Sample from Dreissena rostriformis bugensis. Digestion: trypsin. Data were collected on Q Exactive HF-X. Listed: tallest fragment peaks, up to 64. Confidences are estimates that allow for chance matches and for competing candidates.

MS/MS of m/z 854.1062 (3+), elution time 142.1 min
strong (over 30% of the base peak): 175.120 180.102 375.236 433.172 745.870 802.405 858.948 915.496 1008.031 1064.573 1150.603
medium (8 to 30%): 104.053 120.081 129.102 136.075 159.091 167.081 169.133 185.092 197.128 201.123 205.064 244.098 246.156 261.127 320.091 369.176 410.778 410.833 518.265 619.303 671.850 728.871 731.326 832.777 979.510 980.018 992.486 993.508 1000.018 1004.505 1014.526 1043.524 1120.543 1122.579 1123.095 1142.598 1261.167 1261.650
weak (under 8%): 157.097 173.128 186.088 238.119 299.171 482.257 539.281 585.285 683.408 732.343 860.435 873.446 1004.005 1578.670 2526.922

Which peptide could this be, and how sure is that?
LM[Oxidation]GDLGQILFNPIELRDEDSIR, probability 0.99

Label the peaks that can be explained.
104.053 -> imm. M, 120.081 -> imm. F, 173.128 -> SI-CO internal, 175.120 -> y1, 186.088 -> GQ internal, 197.128 -> b2-CH4SO, 201.123 -> SI internal, 205.064 -> M[Oxidation]G internal, 261.127 -> b2, 299.171 -> LGQ internal, 320.091 -> M[Oxidation]GD internal, 369.176 -> b4-CH4SO, 375.236 -> y3, 433.172 -> b4, 482.257 -> b5-CH4SO, 539.281 -> b6-CH4SO, 619.303 -> y5, 671.850 -> y11++, 728.871 -> y12++, 802.405 -> y13++, 832.777 -> precursor-CH4SO+++, 858.948 -> y14++, 915.496 -> y15++, 979.510 -> y16++, 980.018 -> y16++ isotope, 1008.031 -> y17++, 1064.573 -> y18++, 1150.603 -> y20++

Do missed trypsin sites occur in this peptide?
Missed after R16; count 1.

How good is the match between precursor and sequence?
Theory gives m/z 854.1074; the error is then -1.4 ppm.